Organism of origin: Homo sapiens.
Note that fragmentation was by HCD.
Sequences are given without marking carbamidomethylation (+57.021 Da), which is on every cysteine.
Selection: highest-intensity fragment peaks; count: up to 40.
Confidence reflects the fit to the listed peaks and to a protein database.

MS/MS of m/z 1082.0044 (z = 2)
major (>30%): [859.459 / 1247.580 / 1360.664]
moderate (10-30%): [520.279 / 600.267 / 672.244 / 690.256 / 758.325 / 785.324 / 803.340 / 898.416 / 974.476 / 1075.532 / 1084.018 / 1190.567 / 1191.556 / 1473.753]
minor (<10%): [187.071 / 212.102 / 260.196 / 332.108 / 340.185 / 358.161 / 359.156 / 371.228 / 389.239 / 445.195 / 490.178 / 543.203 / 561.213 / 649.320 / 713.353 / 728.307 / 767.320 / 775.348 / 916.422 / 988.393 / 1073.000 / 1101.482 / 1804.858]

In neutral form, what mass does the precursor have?
Take the m/z, subtract 1.00728, multiply what remains by 2, and you get 2161.994 Da.

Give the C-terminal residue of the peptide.
K, lysine.

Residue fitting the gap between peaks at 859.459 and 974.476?
The step is 115.017; aspartate (D) has residue mass 115.027 and matches it.

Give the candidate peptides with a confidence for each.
{"ATGESDELLGDTDPLEMEIK": "99%"}

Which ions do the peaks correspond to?
y2	260.196
y3	389.239
y4	520.279
y5	649.320
y7	859.459
y8	974.476
y9	1075.532
y10	1190.567
y11	1247.580
y12	1360.664
y13	1473.753
y16	1804.858
b4	359.156
b6	561.213
b7	690.256
b8	803.340
b9	916.422
y3-H2O	371.228
b3-H2O	212.102
b6-H2O	543.203
b7-H2O	672.244
b8-H2O	785.324
b9-H2O	898.416
a8	775.348
prec-H2O++	1073.000
int GE	187.071
int ESD	332.108
int PLE	340.185
int DEL	358.161
int SDEL	445.195
int PLEME	600.267
int PLEMEI	713.353

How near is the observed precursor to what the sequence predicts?
Since the calculated m/z is 1082.0041, the error works out to +0.3 ppm.

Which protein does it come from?
Guanine nucleotide-binding protein-like 3-like protein (GNL3L, Q9NVN8), residues 442 to 461.

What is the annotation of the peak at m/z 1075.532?
m/z 1075.532 = y9; the last 9 residues (TDPLEMEIK), charge 1+.

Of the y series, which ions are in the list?
y2, y3, y4, y5, y7, y8, y9, y10, y11, y12, y13 and y16.